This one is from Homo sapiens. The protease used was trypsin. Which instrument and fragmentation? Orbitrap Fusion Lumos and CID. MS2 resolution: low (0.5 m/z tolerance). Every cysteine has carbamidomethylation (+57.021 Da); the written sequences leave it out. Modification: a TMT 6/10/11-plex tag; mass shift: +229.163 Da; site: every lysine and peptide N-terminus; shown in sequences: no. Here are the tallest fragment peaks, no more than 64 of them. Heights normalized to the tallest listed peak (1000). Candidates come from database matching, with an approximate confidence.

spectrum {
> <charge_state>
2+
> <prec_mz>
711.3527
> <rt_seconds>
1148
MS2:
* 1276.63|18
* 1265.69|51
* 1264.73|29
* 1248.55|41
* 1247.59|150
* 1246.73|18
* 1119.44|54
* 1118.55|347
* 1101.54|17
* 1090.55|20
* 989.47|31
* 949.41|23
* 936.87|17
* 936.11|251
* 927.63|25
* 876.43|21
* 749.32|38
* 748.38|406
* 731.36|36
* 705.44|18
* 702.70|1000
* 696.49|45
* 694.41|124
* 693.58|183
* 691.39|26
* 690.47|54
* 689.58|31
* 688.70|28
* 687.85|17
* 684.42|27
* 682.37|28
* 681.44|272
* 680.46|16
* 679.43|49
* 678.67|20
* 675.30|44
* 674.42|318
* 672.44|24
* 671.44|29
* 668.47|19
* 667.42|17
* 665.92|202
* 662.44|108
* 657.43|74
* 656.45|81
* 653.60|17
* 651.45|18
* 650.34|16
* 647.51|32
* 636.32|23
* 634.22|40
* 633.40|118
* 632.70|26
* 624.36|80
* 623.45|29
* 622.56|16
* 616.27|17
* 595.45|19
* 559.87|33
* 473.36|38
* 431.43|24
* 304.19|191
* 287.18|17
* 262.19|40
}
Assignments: 702.70 parent-H2O^2, 748.38 b4, 1118.55 b7, 674.42 y5, 304.19 y2, 1247.59 b8, 633.40 b3, 656.45 y5-H2O, 624.36 b8^2, 1119.44 b7 M+1, 675.30 y5 M+1, 1248.55 b8 M+1, 634.22 b3 M+1, 473.36 b2, 749.32 b4 M+1, 731.36 b4-NH3, 989.47 b6, 949.41 y7, 876.43 b5
Ranked matches:
#1 SRCDQLEER | 0.99
Modifications: only the fixed ones
Molecular formula: C53[13C]4H97N18[15N]O21S
Error: -1.6 ppm
Matched intensity: 58%
Bonds covered: 7 of 8
Protein: LINE-1 retrotransposable element ORF1 protein (L1RE1, Q9UN81)
Precursor neutral mass: 1420.691 Da
Residues the ladder does not order: S1-R2